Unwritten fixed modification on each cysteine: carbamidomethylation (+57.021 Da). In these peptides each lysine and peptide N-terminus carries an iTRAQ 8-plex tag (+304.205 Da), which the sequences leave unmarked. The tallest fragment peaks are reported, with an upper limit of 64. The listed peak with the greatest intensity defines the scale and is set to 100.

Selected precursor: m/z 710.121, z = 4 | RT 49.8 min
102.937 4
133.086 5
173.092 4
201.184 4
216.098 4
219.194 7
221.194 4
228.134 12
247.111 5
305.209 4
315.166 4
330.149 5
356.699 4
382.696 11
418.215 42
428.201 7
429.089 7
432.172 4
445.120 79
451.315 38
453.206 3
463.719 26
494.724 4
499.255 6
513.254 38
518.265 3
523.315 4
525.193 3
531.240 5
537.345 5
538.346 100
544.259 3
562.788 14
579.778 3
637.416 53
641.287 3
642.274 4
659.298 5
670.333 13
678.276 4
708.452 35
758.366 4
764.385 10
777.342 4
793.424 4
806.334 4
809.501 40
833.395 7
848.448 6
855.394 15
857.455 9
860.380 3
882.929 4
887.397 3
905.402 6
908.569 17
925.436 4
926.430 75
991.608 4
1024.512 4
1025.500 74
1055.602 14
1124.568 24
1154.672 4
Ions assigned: 451.315 y1, 538.346 y2, 637.416 y3, 708.452 y4, 809.501 y5, 908.569 y6, 1055.602 y7, 1154.672 y8, 793.424 y13^2, 857.455 y14^2, 523.315 b2, 855.394 b5, 926.430 b6, 1025.500 b7, 1124.568 b8, 991.608 y7-CH4SO, 848.448 y14-H2O^2, 173.092 int TA, 216.098 int QS, 228.134 int VQ, 247.111 int VM[+15.9949], 315.166 int VQS, 305.209 tag ion
Ranked matches: {"FADGCAVVQSGDTAVM[+15.9949]VTAVSK": "99%"}
Modifications: oxidation on M16; Calculated monoisotopic mass: 2836.4560 Da; Intensity explained: 59%; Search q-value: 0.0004; From protein: Polyribonucleotide nucleotidyltransferase 1, mitochondrial (Pnpt1, G3V6G7); Residues: 66-87

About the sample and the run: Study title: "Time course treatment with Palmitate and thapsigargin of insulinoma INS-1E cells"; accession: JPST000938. Taxonomy: Rattus rattus. Experimental condition: material: INS-1E insulinoma cells; strain: INS-1E. Cleavage enzyme: trypsin. Spectra were acquired by HCD fragmentation; the instrument was LTQ Orbitrap Velos.